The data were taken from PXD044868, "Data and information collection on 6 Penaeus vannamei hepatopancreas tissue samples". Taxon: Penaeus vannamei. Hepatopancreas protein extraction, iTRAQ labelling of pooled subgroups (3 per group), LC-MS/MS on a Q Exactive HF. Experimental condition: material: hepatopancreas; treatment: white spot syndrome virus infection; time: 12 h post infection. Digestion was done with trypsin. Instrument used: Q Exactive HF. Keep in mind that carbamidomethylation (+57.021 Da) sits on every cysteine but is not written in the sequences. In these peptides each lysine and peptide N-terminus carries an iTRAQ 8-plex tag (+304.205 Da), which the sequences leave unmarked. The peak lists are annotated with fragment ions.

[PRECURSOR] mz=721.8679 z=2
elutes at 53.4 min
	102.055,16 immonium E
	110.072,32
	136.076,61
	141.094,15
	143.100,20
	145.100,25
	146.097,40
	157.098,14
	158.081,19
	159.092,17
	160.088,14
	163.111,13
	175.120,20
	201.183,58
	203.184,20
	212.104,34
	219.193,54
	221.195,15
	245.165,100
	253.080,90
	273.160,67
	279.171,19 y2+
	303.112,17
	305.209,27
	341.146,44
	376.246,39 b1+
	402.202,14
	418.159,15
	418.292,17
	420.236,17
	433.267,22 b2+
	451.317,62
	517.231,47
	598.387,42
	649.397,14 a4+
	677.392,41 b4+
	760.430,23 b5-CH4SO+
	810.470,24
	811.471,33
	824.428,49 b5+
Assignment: AGPFM[+15.9949]PNEFL
Probability correct: 70%
Other contenders: anything else (30%)